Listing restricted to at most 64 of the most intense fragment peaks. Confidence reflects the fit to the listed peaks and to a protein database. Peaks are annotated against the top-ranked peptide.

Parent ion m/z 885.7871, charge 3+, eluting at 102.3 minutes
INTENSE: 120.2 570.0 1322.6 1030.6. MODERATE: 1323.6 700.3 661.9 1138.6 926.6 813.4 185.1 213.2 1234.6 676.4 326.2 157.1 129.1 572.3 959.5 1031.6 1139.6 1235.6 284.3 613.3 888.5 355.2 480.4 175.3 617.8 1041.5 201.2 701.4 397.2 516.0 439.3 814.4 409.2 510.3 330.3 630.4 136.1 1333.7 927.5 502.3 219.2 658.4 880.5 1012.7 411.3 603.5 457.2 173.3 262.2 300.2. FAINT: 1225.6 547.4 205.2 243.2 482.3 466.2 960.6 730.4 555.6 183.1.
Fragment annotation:
175.3	y1+ +R
262.2	y2+ +S
409.2	y3+ +F
205.2	y3++
572.3	y4+ +Y
700.3	y5+ +Q
813.4	y6+ +I
926.6	y7+ +L
1041.5	y8+ +D
1138.6	y9+ +P
570.0	y9++
1225.6	y10+ +S
613.3	y10++
1322.6	y11+ +P
661.9	y11++
547.4	b5+
676.4	b6+ +E
888.5	b8+ +PD
959.5	b9+ +A
480.4	b9++
1030.6	b10+ +A
516.0	b10++
1234.6	b12+ +FG
617.8	b12++
1333.7	b13+ +V
157.1	y1-H2O+
183.1	b2-NH3+
658.4	b13-H2O++ or b6-H2O+
120.2	immonium F
136.1	immonium Y
701.4	y5+ isotope
814.4	y6+ isotope
927.5	y7+ isotope
960.6	b9+ isotope
1031.6	b10+ isotope
1139.6	y9+ isotope
1235.6	b12+ isotope
1323.6	y11+ isotope
Proposed peptide: KAFSLEPDAAFGVPSPDLIQYFSR
Estimated probability: 99%
Modifications: none
Molecular formula: C124H183N29O36
Theoretical neutral mass: 2654.3381 Da
Matched intensity: 73%
Bond coverage: 17 of 23
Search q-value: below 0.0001
Neutral mass: 2654.339 Da

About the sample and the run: The biological source of the sample is Salmonella phage SPN3US. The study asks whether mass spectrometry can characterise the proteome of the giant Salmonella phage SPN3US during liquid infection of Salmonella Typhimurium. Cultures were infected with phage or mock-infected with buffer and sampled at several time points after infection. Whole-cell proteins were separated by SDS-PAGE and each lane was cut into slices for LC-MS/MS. Experimental condition: material: cells; medium: M9CA medium with glucose. Protease: trypsin. Note that the instrument was Orbitrap Fusion Lumos. Low-resolution MS/MS; allow 0.5 m/z on fragment masses.